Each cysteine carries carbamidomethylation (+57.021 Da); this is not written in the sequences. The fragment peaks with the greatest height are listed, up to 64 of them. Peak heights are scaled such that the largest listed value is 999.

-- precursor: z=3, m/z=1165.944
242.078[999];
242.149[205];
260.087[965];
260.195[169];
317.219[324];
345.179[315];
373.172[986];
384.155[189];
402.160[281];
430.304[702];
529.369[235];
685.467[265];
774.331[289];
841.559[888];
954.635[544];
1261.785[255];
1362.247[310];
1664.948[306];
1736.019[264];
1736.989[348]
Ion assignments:
| m/z | ion |
|---|---|
| 260.195 | y2+ |
| 317.219 | y3+ |
| 430.304 | y4+ |
| 529.369 | y5+ |
| 685.467 | y7+ |
| 841.559 | y9+ |
| 954.635 | y10+ |
| 1261.785 | y13+ |
| 1664.948 | y17+ |
| 1736.019 | y18+ |
| 260.087 | b3+ |
| 373.172 | b4+ |
| 774.331 | b8+ |
| 242.078 | b3-H2O+ |
| 345.179 | a4+ |
| 242.149 | LQ internal |
| 402.160 | QTGD internal |
First choice: DSGLQTGDPAGFTLADTLACGSVGHIIGVGVVLGLK
Assignment confidence: 0.90
PTMs: only the fixed ones
Elemental formula: C153H251N41O50S
Share of listed intensity explained: 90%
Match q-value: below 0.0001
Neutral mass: 3494.810 Da

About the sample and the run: Organism of origin: Glycine max. Enzyme used for proteolysis: trypsin. Acquisition was done on Q Exactive HF.